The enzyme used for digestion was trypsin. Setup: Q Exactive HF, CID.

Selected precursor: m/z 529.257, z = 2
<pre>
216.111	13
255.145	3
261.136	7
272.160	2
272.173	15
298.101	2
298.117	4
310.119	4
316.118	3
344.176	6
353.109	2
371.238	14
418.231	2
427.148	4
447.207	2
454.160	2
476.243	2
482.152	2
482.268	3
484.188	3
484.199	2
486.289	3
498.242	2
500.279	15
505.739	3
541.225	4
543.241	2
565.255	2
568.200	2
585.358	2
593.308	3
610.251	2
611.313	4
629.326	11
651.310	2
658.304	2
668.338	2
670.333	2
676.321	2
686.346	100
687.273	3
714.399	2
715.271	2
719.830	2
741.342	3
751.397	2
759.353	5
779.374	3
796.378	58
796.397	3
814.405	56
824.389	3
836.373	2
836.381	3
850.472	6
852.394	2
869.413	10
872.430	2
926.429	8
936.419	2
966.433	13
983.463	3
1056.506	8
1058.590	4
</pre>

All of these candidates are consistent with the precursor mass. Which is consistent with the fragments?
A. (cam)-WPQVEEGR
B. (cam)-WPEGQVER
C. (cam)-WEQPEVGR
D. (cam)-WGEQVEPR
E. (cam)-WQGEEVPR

Choice E ((cam)-WQGEEVPR).

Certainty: high
What each peak is: 686.346 [y6]; 814.405 [y7]; 500.279 [y4]; 272.173 [y2]; 371.238 [y3]; 216.111 [a1]; 629.326 [y5]; 344.176 [a2]; 611.313 [y5-H2O]; 687.273 [b5]; 796.397 [y7-H2O]; 255.145 [y2-NH3]; 482.268 [y4-H2O]; 668.338 [y6-H2O]